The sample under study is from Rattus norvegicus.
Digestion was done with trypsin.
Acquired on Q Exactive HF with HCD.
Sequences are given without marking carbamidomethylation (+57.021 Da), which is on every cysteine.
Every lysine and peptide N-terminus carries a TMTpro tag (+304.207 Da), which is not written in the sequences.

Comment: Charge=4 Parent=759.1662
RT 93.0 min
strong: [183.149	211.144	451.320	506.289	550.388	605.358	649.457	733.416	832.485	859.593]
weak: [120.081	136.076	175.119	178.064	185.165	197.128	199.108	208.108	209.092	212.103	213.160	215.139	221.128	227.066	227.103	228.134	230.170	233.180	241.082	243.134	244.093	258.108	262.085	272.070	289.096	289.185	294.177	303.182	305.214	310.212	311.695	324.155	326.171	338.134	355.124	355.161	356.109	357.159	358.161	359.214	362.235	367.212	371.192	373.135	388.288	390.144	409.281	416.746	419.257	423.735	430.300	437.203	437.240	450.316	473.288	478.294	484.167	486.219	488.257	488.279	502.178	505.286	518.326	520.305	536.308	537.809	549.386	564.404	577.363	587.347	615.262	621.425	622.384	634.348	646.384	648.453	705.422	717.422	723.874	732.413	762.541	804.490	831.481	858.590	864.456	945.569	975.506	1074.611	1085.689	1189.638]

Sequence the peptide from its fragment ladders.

Converting the precursor at m/z 759.1662 (4+) to neutral mass gives 3032.636 Da.

Take water plus a proton (19.018) as the start and read the y series from the C-terminus:
y1 451.320: +432.302 = K(+304.21)
y2 550.388: +99.068 = V
y3 649.457: +99.069 = V
y4 762.541: +113.084 = L/I
y5 859.593: +97.052 = P
y7 1085.689: +226.096 = tentatively E + P, order unknown
MH+ minus the last y ion: 1947.95 = residues not identified by this step

The b series goes from the N-terminus, and its starting value is a proton (1.007):
b1 362.235: +361.228 = G with the terminal +304.21
b2 419.257: +57.022 = G
b3 506.289: +87.032 = S
b4 605.358: +99.069 = V
b5 733.416: +128.058 = Q
b6 832.485: +99.069 = V
b7 945.569: +113.084 = L/I
b8 1074.611: +129.042 = E
b9 1189.638: +115.027 = D

b 1189.638 plus y 1085.689 differs from the neutral mass plus two protons by 759.32 = residues not identified by this step

That gives GGSVQVLED<759.32><226.096>PLVVK; these steps do not settle the rest. L stands for leucine or isoleucine, which have the same mass.

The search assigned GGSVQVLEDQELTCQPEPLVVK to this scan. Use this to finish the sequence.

QELTC(+57.02)Q weighs 759.322, for the gap of 759.32.
PE weighs 226.095, for the gap of 226.096.
Whole peptide: calculated 3032.635 Da, measured 3032.636.

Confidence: 0.99
Fragment annotation:
  183.15 int. PL-CO
  185.17 int. VL-CO
  197.13 int. LT-H2O
  199.11 int. PE-CO
  209.09 int. PE-H2O
  211.14 int. PL
  213.16 int. VL
  215.14 int. LT
  227.10 int. PE
  228.13 int. VQ
  243.13 int. LE
  244.09 int. DQ
  258.11 int. QE
  262.09 int. TC
  289.10 int. CQ
  305.21 intact tag
  310.21 int. PLV
  324.16 int. PEP
  355.12 int. EDQ-H2O
  355.16 int. QPE
  358.16 int. LED
  362.24 b1+
  371.19 int. QEL
  373.14 int. EDQ
  390.14 int. TCQ
  409.28 int. PLVV
  419.26 b2+
  430.30 y5++
  437.24 int. PEPL
  451.32 y1+
  478.29 a3+
  486.22 int. LEDQ
  488.28 b3-H2O+
  502.18 int. EDQE
  506.29 b3+
  536.31 int. PEPLV
  550.39 y2+
  577.36 a4+
  587.35 b4-H2O+
  605.36 b4+
  649.46 y3+
  705.42 a5+
  733.42 b5+
  762.54 y4+
  804.49 a6+
  832.49 b6+
  859.59 y5+
  945.57 b7+
  1074.61 b8+
  1085.69 y7+
  1189.64 b9+